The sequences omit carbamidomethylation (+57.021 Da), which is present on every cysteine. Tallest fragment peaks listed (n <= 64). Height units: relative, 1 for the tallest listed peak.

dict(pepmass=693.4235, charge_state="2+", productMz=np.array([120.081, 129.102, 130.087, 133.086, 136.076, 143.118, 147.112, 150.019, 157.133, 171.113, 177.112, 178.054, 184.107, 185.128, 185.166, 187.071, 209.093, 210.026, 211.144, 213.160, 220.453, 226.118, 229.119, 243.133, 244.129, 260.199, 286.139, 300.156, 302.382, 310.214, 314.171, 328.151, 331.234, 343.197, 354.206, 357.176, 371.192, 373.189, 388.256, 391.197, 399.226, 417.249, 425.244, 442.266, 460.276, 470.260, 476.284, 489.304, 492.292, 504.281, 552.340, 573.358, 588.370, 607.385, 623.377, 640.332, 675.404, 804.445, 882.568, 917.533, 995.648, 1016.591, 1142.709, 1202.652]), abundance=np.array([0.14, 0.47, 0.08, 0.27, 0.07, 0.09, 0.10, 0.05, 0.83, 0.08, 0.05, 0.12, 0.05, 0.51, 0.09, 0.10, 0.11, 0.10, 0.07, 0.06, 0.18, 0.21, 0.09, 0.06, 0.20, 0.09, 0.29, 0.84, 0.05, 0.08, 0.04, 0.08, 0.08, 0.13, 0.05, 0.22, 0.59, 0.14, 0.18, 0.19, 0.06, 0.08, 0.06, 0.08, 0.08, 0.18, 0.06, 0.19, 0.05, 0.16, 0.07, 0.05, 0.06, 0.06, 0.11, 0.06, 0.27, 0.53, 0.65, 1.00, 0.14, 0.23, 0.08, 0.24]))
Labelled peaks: {"F immonium": 120.081, "y1-18": 129.102, "y1-17": 130.087, "y1": 147.112, "b2-18": 226.118, "b2": 244.129, "y2": 260.199, "int PLV": 310.214, "int IEA": 314.171, "y3": 331.234, "b3-18": 373.189, "b3": 391.197, "y4-18": 442.266, "y4": 460.276, "a4": 476.284, "b4": 504.281, "int PLVIE": 552.340, "y5": 573.358, "int PLVIEA": 623.377, "y8": 882.568, "y9": 995.648, "y10": 1142.709}
Likeliest peptide: DKFLPLVIEALK
Conf.: 0.99
Lower-ranked matches: none in contention
PTMs: none | Calculated monoisotopic mass: 1384.8330 Da | Error: -0.4 ppm | Cleavages seen: 8 of 11 | Precursor neutral mass: 1384.832 Da

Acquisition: Digest: trypsin. Acquisition instrument: Orbitrap Fusion. Fragments with a clear isotope pattern were recalculated as singly charged ions.